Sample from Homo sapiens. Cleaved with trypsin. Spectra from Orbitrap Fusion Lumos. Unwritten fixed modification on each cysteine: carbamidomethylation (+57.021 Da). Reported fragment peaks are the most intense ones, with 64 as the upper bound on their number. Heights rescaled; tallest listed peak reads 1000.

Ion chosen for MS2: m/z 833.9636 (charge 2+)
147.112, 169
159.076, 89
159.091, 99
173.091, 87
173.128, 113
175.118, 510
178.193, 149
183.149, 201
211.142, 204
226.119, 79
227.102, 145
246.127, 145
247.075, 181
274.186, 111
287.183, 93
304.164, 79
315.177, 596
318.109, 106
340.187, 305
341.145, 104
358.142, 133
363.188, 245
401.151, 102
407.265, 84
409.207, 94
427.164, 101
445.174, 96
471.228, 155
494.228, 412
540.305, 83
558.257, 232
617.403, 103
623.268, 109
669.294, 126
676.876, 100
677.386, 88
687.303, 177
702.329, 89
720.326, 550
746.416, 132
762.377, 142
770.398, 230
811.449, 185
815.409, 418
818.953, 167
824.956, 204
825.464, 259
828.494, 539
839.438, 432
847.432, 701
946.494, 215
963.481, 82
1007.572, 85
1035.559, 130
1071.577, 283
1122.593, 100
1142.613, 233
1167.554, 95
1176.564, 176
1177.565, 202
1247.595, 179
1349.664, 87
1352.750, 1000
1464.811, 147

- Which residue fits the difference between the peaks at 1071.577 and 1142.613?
  The residue mass of alanine (A) is 71.037, which matches the gap of 71.036.

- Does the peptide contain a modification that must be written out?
  No reportable modification.

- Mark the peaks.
  175.118 (y1), 828.494 (y8), 1071.577 (y11), 1142.613 (y12), 1352.750 (y14), 676.876 (y14^2+), 159.076 (b2), 315.177 (b3), 839.438 (b9), 1035.559 (b11), 1122.593 (b12), 746.416 (y15-NH3^2+), 287.183 (a3), 824.956 (precursor-H2O^2+), 341.145 (internal GGEP), 825.464 (precursor-H2O^2+ isotope)

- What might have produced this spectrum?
  SARPLAGGEPVSLGSLR
Match probability: 99%